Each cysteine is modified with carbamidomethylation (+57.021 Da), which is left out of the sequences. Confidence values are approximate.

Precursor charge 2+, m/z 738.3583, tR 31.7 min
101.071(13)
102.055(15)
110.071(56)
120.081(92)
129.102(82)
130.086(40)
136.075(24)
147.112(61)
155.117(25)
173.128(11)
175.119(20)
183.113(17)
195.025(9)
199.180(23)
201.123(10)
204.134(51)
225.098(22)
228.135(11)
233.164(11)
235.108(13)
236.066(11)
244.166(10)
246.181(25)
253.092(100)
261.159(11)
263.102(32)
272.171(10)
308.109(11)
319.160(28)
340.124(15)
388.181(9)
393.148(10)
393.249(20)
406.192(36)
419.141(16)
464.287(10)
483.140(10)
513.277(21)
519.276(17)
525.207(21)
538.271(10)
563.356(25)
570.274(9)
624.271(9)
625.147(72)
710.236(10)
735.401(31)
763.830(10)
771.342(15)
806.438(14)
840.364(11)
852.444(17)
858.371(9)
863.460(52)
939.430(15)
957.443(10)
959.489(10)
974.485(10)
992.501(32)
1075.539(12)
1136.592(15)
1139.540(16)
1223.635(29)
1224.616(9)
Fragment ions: 147.112 (y1+ +K); 204.134 (y2+ +G); 319.160 (y3+ +N[Deamidated]); 406.192 (y4+ +S); 519.276 (y5+ +I); 852.444 (y8+ +FSV); 1136.592 (y11+ +GQV); 253.092 (b2+ +DH); 340.124 (b3+ +S); 525.207 (b5+ +GQ); 624.271 (b6+ +V); 771.342 (b7+ +F); 858.371 (b8+ +S); 957.443 (b9+ +V); 129.102 (y1-H2O+); 130.086 (y1-NH3+); 388.181 (y4-H2O+); 840.364 (b8-H2O+); 939.430 (b9-H2O+); 1139.540 (b11-H2O+); 570.274 (b11-H2O++); 225.098 (a2+); 173.128 (int. IS-CO); 183.113 (int. IS-H2O); 201.123 (int. IS); 228.135 (int. QV); 235.108 (int. FS); 101.071 (Imm-Q); 110.071 (Imm-H); 120.081 (Imm-F)
Best match: DHSGQVFSVISN[Deamidated]GK
Probability: 99%
Chemical formula: C63H98N18O23 | Theoretical neutral mass: 1474.7052 Da | Precursor mass error: -2.1 ppm | Intensity explained: 56% | Bonds covered: 11 of 13

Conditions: The protease used was trypsin. Instrument of acquisition: Q Exactive HF-X.